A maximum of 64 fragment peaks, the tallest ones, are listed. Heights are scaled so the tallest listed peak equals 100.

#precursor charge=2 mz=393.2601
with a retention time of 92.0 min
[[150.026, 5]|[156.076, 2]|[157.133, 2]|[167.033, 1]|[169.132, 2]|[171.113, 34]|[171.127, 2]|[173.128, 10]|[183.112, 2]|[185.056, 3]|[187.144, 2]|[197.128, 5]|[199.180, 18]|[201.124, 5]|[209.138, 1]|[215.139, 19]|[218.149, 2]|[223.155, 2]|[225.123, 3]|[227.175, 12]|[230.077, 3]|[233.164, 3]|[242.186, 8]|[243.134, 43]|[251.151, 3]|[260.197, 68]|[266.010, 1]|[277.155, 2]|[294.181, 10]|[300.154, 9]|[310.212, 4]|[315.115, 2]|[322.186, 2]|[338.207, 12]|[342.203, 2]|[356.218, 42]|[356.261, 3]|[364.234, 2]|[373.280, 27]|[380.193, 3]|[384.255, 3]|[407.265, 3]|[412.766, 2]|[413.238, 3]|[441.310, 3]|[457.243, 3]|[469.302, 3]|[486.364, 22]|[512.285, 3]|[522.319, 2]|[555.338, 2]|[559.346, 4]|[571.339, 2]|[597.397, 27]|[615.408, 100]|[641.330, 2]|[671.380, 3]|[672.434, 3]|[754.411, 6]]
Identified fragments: 260.20 is y2; 373.28 is y3; 486.36 is y4; 615.41 is y5; 171.11 is b2; 300.15 is b3; 413.24 is b4; 242.19 is y2-H2O; 597.40 is y5-H2O; 384.26 is parent-H2O++; 199.18 is internal II-CO; 215.14 is internal IE-CO; 225.12 is internal IE-H2O; 227.18 is internal II; 243.13 is internal IE; 338.21 is internal IEI-H2O; 356.22 is internal IEI; 469.30 is internal IEII
Match: GIEIILK (confidence 95%)
Mods: none
Formula: C37H68N8O10
Precursor mass error: -0.2 ppm
Bond coverage: 4 of 6
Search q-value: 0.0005
Taxon: Aquifex aeolicus
Residues the ladder does not order: G1-I2, L6-K7

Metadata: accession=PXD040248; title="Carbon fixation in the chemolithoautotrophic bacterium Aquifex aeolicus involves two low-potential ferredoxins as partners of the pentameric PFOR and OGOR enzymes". The sample derives from Aquifex aeolicus. Sample details: strain: VF5; material: cells; medium: SME mineral medium with thiosulfate under H2/CO2; time: late exponential phase; extract: total protein extract (5% SDS), S-Trap digestion. Proteins were proteolysed with trypsin. Mass spectrometer Q Exactive, fragmentation HCD.